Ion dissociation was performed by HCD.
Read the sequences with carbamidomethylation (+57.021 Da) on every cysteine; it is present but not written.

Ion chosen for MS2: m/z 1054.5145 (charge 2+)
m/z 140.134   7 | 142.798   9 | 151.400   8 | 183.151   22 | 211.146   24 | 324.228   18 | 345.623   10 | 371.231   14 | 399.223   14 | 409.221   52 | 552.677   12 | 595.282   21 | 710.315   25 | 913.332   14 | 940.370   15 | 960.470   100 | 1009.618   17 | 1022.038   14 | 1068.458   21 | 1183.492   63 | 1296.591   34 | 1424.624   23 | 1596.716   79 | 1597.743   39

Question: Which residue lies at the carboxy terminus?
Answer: The residue is arginine (R).

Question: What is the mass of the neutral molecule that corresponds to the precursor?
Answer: 2107.014 Da, from (m/z − 1.00728) × 2.

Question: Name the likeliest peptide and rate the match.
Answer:
1. STPIITAQLDKDDDADYAR - 0.99

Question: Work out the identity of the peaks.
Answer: {"PI-CO internal": 183.151, "PI internal": 211.146, "PII internal": 324.228, "a4": 371.231, "b4": 399.223, "y3": 409.221, "y5": 595.282, "y6": 710.315, "y8": 940.370, "y17 2+": 960.470, "y9": 1068.458, "y10": 1183.492, "y11": 1296.591, "y12": 1424.624, "y14": 1596.716}

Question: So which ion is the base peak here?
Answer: You are looking at y17 2+ at m/z 960.470, which corresponds to the last 17 residues (PIITAQLDKDDDADYAR), charge 2+.

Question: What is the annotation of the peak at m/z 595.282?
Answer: The ion at m/z 595.282 is y5, corresponding to the last 5 residues (ADYAR), charge 1+.

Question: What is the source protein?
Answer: DNA-directed RNA polymerase III subunit RPC1 (POLR3A, O14802), residues 1081 to 1099.

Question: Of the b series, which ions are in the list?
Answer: b4.